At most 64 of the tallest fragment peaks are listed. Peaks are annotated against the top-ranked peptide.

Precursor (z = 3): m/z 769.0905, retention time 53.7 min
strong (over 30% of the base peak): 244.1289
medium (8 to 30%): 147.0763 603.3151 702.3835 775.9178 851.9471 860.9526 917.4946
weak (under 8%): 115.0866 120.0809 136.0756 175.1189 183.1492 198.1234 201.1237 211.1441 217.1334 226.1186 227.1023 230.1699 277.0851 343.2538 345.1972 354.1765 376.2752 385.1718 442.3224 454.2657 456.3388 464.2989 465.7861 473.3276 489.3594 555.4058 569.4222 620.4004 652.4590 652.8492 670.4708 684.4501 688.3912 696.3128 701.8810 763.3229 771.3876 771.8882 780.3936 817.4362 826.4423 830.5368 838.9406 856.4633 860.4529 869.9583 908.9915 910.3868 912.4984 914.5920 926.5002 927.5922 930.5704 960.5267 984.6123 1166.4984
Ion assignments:
ion	m/z
y1	147.0763
y2	244.1289
y4	454.2657
b1	345.1972
b4	930.5704
b4^2	465.7861
b6^2	603.3151
b7^2	652.8492
b8^2	702.3835
b9^2	775.9178
b10^2	826.4423
b11^2	869.9583
b12^2	926.5002
y2-18	226.1186
y2-17	227.1023
b10-18^2	817.4362
b11-18^2	860.9526
b12-18^2	917.4946
internal LP-28	183.1492
internal SL	201.1237
internal LP	211.1441
F immonium	120.0809
cleaved tag	230.1699
Shortlist: {"(tmt)-DLK(tmt)DC(cam)DVVFTSLPLPQ": "99%"}
Modified residues: a TMT 6/10/11-plex tag on the N-terminus, a TMT 6/10/11-plex tag on K3 and carbamidomethylation on C5
Theoretical neutral mass: 2304.2441 Da
Backbone bonds with an ion: 11 of 15
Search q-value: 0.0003

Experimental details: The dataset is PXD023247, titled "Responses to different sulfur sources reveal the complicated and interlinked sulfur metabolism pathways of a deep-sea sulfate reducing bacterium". The sample originates from Oceanidesulfovibrio marinus. Digested with trypsin. Recorded with HCD fragmentation (instrument: Q Exactive Plus).